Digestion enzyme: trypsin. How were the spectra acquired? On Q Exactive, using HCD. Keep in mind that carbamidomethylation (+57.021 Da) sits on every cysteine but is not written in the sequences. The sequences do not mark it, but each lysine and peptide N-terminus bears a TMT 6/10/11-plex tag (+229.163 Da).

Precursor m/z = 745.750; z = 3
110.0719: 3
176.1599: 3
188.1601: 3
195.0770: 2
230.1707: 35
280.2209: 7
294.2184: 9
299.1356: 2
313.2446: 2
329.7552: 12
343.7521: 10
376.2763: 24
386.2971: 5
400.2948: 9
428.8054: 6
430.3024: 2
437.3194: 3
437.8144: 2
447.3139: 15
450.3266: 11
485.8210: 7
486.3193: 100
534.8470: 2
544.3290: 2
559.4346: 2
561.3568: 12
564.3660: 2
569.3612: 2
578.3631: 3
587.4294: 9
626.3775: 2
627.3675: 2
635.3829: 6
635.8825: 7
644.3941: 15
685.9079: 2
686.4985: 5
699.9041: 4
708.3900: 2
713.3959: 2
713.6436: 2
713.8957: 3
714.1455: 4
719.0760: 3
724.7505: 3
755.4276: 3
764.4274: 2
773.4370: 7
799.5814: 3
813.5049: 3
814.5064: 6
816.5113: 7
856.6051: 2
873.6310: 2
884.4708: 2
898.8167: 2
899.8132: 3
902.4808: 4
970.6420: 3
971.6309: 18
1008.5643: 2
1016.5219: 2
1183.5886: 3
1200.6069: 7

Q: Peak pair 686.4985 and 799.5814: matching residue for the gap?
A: The residue matching the gap of 113.0829 is leucine or isoleucine (L/I), residue mass 113.0841.

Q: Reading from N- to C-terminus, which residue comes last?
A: Lysine, symbol K.

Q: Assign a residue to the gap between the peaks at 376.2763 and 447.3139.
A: It works out to 71.0376, which fits alanine (A) (residue mass 71.0371).

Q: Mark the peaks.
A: y1 (376.2763), y2 (447.3139), y3 (561.3568), y4 (708.3900), b1 (587.4294), b1²⁺ (294.2184), b2 (686.4985), b2²⁺ (343.7521), b3 (799.5814), b3²⁺ (400.2948), b4 (856.6051), b4²⁺ (428.8054), b5 (971.6309), b5²⁺ (486.3193), b6²⁺ (534.8470), b7²⁺ (578.3631), b8²⁺ (635.3829), b9²⁺ (699.9041), b10²⁺ (764.4274), y3-NH3 (544.3290), y4-CH4SO (644.3941), y5-CH4SO (773.4370), y6-CH4SO (902.4808), y7-CH4SO (1016.5219), y9-CH4SO (1200.6069), b7-H2O²⁺ (569.3612), b8-H2O²⁺ (626.3775), b10-H2O²⁺ (755.4276), a1 (559.4346), internal PSN (299.1356), tag ion (230.1707), b8²⁺ iso1 (635.8825)

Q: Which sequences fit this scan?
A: KVLGN[Deamidated]PSNEEM[Oxidation]NAK (high, 99%)

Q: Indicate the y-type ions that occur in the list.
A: y1, y2, y3 and y4.

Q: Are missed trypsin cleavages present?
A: Number missed: 1, directly after K1.